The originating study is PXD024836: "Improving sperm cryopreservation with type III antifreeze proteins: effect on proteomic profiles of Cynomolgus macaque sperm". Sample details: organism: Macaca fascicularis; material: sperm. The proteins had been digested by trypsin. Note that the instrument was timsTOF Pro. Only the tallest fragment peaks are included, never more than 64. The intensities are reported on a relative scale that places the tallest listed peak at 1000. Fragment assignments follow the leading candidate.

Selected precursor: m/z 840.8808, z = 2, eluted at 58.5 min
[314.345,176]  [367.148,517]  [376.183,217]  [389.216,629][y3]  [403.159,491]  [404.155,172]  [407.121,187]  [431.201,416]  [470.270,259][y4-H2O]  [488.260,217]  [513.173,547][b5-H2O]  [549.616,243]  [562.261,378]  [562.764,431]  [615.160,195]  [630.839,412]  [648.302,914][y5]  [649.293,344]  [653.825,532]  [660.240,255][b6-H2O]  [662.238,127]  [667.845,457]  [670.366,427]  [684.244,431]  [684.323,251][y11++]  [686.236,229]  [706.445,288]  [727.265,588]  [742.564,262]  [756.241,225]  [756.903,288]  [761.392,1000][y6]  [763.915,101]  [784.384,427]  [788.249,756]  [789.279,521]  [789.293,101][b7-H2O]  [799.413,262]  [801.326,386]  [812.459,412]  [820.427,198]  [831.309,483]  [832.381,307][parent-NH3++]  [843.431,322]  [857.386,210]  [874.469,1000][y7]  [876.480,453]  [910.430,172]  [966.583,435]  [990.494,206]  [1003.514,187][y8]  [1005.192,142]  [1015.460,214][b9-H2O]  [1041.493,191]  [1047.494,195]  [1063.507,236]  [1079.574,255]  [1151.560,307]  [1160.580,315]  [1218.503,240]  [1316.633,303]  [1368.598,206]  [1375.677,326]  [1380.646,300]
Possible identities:
#1 EPSC[Carbamidomethyl]GFELLC[Carbamidomethyl]VDVR | 90%
Mods: carbamidomethylation on C4 and carbamidomethylation on C10
Monoisotopic mass: 1679.7647 Da
Precursor mass error: -10.5 ppm
Bonds covered: 6 of 13
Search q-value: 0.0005
Observed mass: 1679.747 Da
Order taken from the database: E1-S3, C4-F6, C10-V11, D12-R14